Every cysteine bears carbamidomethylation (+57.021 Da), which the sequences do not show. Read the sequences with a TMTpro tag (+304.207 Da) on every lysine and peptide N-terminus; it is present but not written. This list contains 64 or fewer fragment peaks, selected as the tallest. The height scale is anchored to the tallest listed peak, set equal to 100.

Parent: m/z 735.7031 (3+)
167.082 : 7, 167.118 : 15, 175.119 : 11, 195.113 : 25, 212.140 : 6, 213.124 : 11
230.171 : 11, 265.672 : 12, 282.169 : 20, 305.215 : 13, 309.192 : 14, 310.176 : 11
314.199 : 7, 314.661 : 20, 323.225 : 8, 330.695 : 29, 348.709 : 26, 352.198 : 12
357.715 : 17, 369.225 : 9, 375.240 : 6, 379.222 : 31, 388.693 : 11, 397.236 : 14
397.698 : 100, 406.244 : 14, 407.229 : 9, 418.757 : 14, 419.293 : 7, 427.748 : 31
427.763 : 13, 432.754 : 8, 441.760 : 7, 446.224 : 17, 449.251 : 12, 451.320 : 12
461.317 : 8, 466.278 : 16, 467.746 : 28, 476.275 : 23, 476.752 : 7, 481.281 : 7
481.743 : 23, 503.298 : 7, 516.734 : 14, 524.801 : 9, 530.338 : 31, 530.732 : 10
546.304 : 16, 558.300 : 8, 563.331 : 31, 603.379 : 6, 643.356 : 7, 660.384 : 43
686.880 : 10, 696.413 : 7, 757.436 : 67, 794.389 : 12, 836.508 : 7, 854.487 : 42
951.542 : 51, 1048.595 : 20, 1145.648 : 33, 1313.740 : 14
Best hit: RS(ph)PS(ph)PAPPPPPPPPPPR
Estimated confidence: 0.99
Precursor error: +0.2 ppm | Intensity explained: 71% | Source protein: Serine/arginine repetitive matrix protein 1 (Srrm1, Q52KI8) | Residues: 571-587 | Protein's organism: Mus musculus | Measured neutral mass: 2204.087 Da
Fragment matches:
ion	m/z
PP-CO internal	167.118
y1	175.119
PP internal	195.113
b2-H3PO4^2+	265.672
y5^2+	282.169
cleaved tag	305.215
b3-H3PO4^2+	314.199
b2^2+	314.661
y6^2+	330.695
y3-NH3	352.198
y3	369.225
y7^2+	379.222
b4-H3PO4^2+	397.698
y8^2+	427.748
b5-H3PO4^2+	446.224
y4-NH3	449.251
b1	461.317
y4	466.278
y9^2+	476.275
b6-H3PO4^2+	481.743
y10^2+	524.801
b2-H3PO4	530.338
b6^2+	530.732
y5-NH3	546.304
y5	563.331
y6-NH3	643.356
y6	660.384
y7	757.436
b4-H3PO4	794.389
y8	854.487
y9	951.542
y10	1048.595
y11	1145.648
y13	1313.740

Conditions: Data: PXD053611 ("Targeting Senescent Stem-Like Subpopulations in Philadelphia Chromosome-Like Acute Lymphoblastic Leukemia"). The sample was prepared from Mus musculus. The sample: run type: fraction series; material: leukemia cells from xenograft; health: CRLF2-rearranged Ph-like B-cell acute lymphoblastic leukemia; treatment: ruxolitinib in vivo; extract: TiO2 phosphopeptide enrichment; mixed channels: ruxolitinib 0, 3, 7, 28, 56 days in two xenograft models; fraction: 13. Enzyme used for proteolysis: trypsin. Tandem mass spectra were obtained on Q Exactive HF by means of HCD fragmentation.